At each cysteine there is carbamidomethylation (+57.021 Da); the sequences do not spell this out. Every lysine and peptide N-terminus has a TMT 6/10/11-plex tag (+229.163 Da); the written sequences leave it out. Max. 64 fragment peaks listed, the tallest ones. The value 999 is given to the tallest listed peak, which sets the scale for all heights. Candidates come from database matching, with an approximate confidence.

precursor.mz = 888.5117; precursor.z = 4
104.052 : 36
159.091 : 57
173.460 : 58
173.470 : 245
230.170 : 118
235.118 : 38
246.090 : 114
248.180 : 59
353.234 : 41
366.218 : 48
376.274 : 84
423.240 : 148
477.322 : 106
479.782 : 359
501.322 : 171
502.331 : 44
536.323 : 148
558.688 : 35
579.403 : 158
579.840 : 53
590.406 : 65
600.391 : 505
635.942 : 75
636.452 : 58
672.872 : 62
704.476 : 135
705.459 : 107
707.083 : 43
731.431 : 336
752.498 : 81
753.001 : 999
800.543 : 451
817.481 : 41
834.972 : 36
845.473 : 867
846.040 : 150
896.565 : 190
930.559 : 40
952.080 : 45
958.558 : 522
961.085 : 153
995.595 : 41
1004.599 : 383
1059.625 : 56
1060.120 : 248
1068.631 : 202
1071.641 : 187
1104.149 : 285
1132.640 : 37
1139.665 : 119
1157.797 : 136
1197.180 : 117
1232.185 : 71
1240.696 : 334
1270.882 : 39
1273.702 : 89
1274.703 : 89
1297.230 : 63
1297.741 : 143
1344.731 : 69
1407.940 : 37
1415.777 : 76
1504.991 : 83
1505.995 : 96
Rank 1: GTIVMNLLSDAAQSETWPHIKPLITK
Match probability: 99%
Could also be: nothing close
Formula: C153[13C]12H271N36[15N]3O44S | Theoretical neutral mass: 3550.0201 Da | Precursor mass error: -0.7 ppm | Matched intensity: 85% | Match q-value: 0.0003 | Measured neutral mass: 3550.018 Da | Order not fixed by the main ion series: G1-I3, P22-L23
Fragment matches: 753.001 [y9^2], 845.473 [b6], 958.558 [b7], 600.391 [b4], 800.543 [y5], 1004.599 [y13^2], 731.431 [b5], 1240.696 [y18^2], 1104.149 [y15^2], 1060.120 [y14-NH3^2], 1068.631 [y14^2], 896.565 [y11^2], 1071.641 [b8], 501.322 [b3], 579.403 [y6^2], 961.085 [y12^2], 846.040 [y10^2], 1297.741 [y19^2+i], 1157.797 [y6], 704.476 [y8^2], 1139.665 [y16^2], 230.170 [cleaved tag], 1197.180 [y17^2], 246.090 [int(MN)], 705.459 [int(PHIK)], 477.322 [y2], 1505.995 [y9+i], 1274.703 [b10+i], 1273.702 [b10], 376.274 [y1], 1504.991 [y9], 1415.777 [b12], 635.942 [y7^2], 1232.185 [y18-NH3^2], 1344.731 [b11], 590.406 [y3], 1297.230 [y19^2], 159.091 [imm W], 1059.625 [y14-H2O^2], 952.080 [y12-H2O^2], 502.331 [y9^3], 995.595 [y13-H2O^2], 817.481 [a6], 930.559 [a7], 1270.882 [y7], 235.118 [int(PH)], 1407.940 [y8], 104.052 [imm M]

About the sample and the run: Sample species: Thermochaetoides thermophila. Sample details: strain: CGMCC 3.17990; material: mycelium; medium: CCM medium; time: 3 days growth; temperature: 30, 50 and 55 °C mixed in one TMT set; fraction: 12. Peptides were produced with trypsin as the protease. MS instrument: Q Exactive Plus | fragmentation: HCD.